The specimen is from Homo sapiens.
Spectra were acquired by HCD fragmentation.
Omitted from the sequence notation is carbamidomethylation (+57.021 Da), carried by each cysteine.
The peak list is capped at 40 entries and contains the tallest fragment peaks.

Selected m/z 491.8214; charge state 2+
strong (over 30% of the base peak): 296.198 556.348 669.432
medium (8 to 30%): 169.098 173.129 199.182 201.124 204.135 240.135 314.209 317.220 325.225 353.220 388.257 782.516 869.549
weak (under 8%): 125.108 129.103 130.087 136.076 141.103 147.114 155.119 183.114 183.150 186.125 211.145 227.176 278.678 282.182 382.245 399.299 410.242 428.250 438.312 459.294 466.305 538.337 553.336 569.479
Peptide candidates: {"LSILPAALGK": "99%"}
Modifications: none
Calculated monoisotopic mass: 981.6223 Da
Error: +6.1 ppm
Source protein: Prostamide/prostaglandin F synthase (PRXL2B, Q8TBF2)
Position in protein: 111-120
Taxon: Homo sapiens
Residues whose order the peaks leave open: none
Marked peaks:
556.348  y6
296.198  b3-H2O
669.432  y7
240.135  int PAA
201.124  b2
173.129  a2
353.220  int LPAA
869.549  y9
782.516  y8
317.220  y3
314.209  b3
388.257  y4
169.098  int PA
199.182  int IL-CO
204.135  y2
278.678  y6++
459.294  y5
129.103  y1-H2O
227.176  int IL
183.114  b2-H2O
410.242  int PAALG
141.103  int PA-CO
147.114  y1
186.125  y2-H2O
211.145  int LP
130.087  y1-NH3
282.182  int LPA
183.150  int LP-CO